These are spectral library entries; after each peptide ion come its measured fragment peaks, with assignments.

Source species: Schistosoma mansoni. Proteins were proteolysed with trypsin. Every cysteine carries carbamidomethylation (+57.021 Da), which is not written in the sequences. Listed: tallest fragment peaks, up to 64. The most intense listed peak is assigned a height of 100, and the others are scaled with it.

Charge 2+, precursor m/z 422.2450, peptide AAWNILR
70.066 34
72.081 97
74.060 9
81.070 5
84.045 8
84.081 18
86.097 100 immonium L/I
101.071 5
102.055 5
110.071 22
112.087 5 immonium R-NH3
115.087 30 a2
116.071 4
120.081 35
123.117 18
129.102 14
130.065 7
130.086 6
132.081 5
136.076 14
140.143 4
143.081 10 b2
143.118 28
147.113 9
158.092 6 y1-NH3
159.091 49 immonium W
170.060 16
171.112 17
173.092 4
173.128 24
175.119 39 y1
183.113 6
187.086 10
199.180 7
200.140 6
201.123 8
202.107 19
205.083 17
216.122 7
233.164 6
244.165 6
254.149 7
255.145 21
271.176 7 y2-NH3
285.180 5
288.202 15 y2
301.129 7
341.247 8
367.257 7
401.286 10 y3
455.261 6
472.287 38
485.285 5
498.303 7 y4-NH3
515.329 31 y4
543.337 12
568.357 10
571.357 9
624.421 5
672.403 16
684.389 9
701.410 12 y5
725.428 7
743.441 6
P(correct): 0.99

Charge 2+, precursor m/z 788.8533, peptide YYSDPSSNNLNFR
110.066 8
120.081 24 immonium F
129.066 4
129.102 18
130.086 8
136.076 63 immonium Y
147.113 11
169.061 7
173.128 27
175.119 24 y1
183.113 4
185.091 4 PS internal
197.128 7
200.139 4
201.123 18
219.149 10
240.097 4
247.144 5
277.116 3
297.119 18
299.139 46 a2
305.160 5 y2-NH3
307.166 4
308.158 4
315.176 7
322.187 38 y2
327.133 10 b2
354.140 20
371.166 12
436.228 5 y3
456.187 6
468.207 4
473.213 5
501.208 4
506.237 6
577.275 12
611.310 14
663.364 4
664.305 40
679.304 3
691.375 6
719.359 4
738.377 4
777.393 21 y6
778.393 36
828.433 8
864.433 11 y7
879.383 8
925.458 15
951.462 17 y8
981.480 9
982.484 29
1030.512 4 y9-H2O
1031.501 5
1048.515 100 y9
1051.571 3
1062.524 6
1106.640 16
1133.472 4
1164.531 12
1182.573 4
1250.573 18 y11
1279.540 11
1335.716 7
P(correct): 0.99